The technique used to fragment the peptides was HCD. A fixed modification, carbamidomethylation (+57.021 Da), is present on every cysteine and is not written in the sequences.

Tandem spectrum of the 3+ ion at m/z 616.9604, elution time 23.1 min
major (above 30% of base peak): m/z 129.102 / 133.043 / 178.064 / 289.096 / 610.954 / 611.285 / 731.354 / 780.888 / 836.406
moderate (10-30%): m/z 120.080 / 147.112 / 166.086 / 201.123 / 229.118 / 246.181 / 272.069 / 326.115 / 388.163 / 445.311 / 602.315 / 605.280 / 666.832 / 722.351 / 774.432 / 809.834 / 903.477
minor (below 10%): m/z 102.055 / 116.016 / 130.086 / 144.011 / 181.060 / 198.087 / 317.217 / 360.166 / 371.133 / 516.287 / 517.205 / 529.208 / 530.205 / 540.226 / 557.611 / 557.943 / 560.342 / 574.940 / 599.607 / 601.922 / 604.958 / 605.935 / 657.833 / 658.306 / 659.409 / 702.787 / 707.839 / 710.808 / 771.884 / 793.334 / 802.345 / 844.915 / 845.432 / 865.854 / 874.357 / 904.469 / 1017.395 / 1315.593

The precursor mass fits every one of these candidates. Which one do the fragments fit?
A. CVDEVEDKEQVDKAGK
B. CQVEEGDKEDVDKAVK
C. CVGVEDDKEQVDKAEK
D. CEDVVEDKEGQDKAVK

Result: B, CQVEEGDKEDVDKAVK. Count the b and y ions that match: 2 for A, 19 for B, 2 for C and 8 for D.

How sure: near certain
Peak assignments:
780.888  y14^2+
289.096  b2
731.354  y13^2+
129.102  y1-18
611.285  prec-17^3+
133.043  a1
836.406  y15-17^2+
610.954  prec-18^3+
666.832  y12^2+
602.315  y11^2+
147.112  y1
722.351  y13-18^2+
201.123  internal-VE-28
229.118  internal-VE
903.477  y8
774.432  y7
388.163  b3
272.069  b2-17
246.181  y2
445.311  y4
657.833  y12-18^2+
844.915  y15^2+
516.287  y9^2+
560.342  y5
130.086  y1-17
659.409  y6
317.217  y3
771.884  y14-18^2+
802.345  b14^2+
793.334  b14-18^2+
102.055  immonium E
702.787  b12^2+
517.205  b4
371.133  b3-17
360.166  a3